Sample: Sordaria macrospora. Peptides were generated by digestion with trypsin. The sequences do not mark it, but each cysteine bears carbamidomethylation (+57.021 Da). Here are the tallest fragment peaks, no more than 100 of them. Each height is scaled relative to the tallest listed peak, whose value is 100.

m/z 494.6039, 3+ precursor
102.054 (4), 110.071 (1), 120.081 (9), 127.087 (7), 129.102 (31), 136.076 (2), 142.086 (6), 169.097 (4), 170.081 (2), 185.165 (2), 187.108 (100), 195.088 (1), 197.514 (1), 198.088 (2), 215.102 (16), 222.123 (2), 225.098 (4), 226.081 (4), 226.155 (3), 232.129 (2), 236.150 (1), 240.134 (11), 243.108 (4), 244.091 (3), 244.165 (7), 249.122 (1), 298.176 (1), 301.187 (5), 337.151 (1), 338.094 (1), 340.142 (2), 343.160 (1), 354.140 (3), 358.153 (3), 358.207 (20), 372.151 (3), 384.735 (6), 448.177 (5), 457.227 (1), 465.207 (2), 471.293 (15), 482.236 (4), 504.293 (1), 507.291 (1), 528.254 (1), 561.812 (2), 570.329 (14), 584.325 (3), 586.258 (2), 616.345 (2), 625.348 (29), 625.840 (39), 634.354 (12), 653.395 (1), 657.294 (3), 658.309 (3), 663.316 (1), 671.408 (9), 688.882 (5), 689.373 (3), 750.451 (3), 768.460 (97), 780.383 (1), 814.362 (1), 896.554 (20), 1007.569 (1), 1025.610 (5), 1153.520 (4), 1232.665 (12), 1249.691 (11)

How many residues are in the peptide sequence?
Its length is 14 residues.

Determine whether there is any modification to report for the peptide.
None.

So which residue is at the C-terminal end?
K, lysine.

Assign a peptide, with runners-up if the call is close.
DVQNEKPTVLGGPK (confidence 0.99)

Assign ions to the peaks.
E immonium 102.054, y1-H2O 129.102, a2 187.108, b2 215.102, internal NE-H2O 226.081, y2-H2O 226.155, y5++ 236.150, internal QN 243.108, internal NE 244.091, y2 244.165, internal PTV 298.176, y3 301.187, b3 343.160, internal QNE-H2O 354.140, y4 358.207, internal QNE 372.151, y8++ 384.735, y5 471.293, y10-H2O++ 504.293, y11-NH3++ 561.812, y11++ 570.329, y12-H2O++ 625.348, y12-NH3++ 625.840, y12++ 634.354, y7-H2O 653.395, y7 671.408, y8-H2O 750.451, y8 768.460, y9 896.554, y12-H2O 1249.691
Apparently also in the isolation window: HGYIGEFEEVDDHRSGK/4 at m/z 494.48, with b2 195.088, b3 358.153, b5 528.254, y5 584.325, b6 657.294